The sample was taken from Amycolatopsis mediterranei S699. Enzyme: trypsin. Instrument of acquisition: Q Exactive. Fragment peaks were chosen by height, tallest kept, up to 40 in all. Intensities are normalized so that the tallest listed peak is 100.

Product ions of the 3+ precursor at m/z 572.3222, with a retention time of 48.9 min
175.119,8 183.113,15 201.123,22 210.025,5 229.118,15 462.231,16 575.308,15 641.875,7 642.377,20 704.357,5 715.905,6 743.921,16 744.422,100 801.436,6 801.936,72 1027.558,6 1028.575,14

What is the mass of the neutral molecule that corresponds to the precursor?
A neutral mass of 1713.945 Da follows from (m/z − 1.00728) × 3.

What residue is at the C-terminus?
Arginine [R].

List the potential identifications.
LDGFVRPLIEISAER (confident)

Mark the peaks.
a2+: 201.123
y4+: 462.231
y13++: 743.921
b2+: 229.118
y1+: 175.119
y11++: 641.875
y14++: 801.436
y6+: 704.357

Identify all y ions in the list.
y1, y4, y6, y11, y13 and y14.

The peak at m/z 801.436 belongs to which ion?
The peak at m/z 801.436 belongs to y14++, i.e. the last 14 residues (DGFVRPLIEISAER), charge 2+.

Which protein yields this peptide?
Fructose-bisphosphate aldolase (RAM_46720, A0A9R0P7S0), residues 102 to 116.

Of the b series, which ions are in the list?
b2.